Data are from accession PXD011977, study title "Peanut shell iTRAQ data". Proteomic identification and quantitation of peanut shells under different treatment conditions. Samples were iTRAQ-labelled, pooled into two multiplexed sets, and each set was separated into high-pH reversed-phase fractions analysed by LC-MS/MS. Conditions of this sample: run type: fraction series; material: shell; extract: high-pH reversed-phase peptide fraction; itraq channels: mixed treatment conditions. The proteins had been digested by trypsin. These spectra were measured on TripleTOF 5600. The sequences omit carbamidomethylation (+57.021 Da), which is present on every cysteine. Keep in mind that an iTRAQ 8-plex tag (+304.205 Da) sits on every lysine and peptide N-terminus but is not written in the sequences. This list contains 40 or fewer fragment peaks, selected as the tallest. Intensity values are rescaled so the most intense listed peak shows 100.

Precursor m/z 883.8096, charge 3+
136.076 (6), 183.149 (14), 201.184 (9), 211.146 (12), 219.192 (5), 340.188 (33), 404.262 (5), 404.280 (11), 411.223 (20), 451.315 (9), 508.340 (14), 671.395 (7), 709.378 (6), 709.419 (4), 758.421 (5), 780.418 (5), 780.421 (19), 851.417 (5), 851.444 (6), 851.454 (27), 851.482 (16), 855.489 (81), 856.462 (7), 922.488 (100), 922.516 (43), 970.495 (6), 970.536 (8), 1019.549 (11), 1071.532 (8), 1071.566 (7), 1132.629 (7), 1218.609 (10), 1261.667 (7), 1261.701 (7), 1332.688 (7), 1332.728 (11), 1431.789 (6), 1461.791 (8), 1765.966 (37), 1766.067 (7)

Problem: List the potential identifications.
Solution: VSSMAAAPIEAVFTDPSYGK [high]

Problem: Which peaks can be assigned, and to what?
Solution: y1 = 451.315, y2 = 508.340, y3 = 671.395, y4 = 758.421, y5 = 855.489, y6 = 970.495, y7 = 1071.566, y8 = 1218.609, b1 = 404.280, b4 = 709.378, b5 = 780.421, b6 = 851.454, b7 = 922.488, b8 = 1019.549, b9 = 1132.629, b10 = 1261.667, b11 = 1332.728, b12 = 1431.789, y18-17^2+ = 1071.532, int(APIE) = 411.223, imm Y = 136.076

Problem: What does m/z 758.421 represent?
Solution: Ion: y4. m/z: 758.421. Corresponds to the last 4 residues (SYGK), charge 1+.

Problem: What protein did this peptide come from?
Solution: Polyribonucleotide nucleotidyltransferase 2, mitochondrial (Ahy_A05g023460, A0A445D3J6), residues 294 to 313 (shared; other genes: 1).

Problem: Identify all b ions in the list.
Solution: b1, b4, b5, b6, b7, b8, b9, b10, b11 and b12.